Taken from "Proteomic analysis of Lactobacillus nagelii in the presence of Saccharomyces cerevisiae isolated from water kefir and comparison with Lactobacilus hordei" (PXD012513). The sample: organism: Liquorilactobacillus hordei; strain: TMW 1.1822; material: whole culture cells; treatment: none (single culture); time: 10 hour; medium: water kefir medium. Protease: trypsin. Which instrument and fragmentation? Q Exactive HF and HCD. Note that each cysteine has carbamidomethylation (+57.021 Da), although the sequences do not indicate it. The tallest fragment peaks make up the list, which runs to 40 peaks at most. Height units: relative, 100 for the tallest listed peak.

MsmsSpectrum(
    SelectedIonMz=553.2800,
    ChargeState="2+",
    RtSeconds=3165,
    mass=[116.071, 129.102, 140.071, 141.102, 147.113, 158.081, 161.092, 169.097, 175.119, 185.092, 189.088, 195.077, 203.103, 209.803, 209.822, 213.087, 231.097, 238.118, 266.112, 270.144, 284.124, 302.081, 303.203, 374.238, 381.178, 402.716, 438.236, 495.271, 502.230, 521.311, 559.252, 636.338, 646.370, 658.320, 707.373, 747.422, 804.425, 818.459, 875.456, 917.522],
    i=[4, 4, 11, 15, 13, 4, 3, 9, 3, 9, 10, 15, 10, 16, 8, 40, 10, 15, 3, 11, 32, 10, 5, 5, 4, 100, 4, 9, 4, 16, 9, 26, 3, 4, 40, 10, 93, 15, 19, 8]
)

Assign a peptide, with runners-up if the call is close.
ETAPADFAGVK
Est. probability: 99%
Other possibilities: -

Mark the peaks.
129.102 y1-H2O+
141.102 internal-AP-CO
147.113 y1+
169.097 internal-AP
203.103 a2+
213.087 b2-H2O+
231.097 b2+
270.144 internal-TAP
284.124 b3-H2O+
303.203 y3+
374.238 y4+
381.178 b4-H2O+
402.716 y8++
438.236 y9++
502.230 internal-PADFA
521.311 y5+
559.252 internal-PADFAG
636.338 y6+
707.373 y7+
804.425 y8+
875.456 y9+

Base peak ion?
At m/z 402.716 the ion is y8++, which denotes the last 8 residues (PADFAGVK), charge 2+.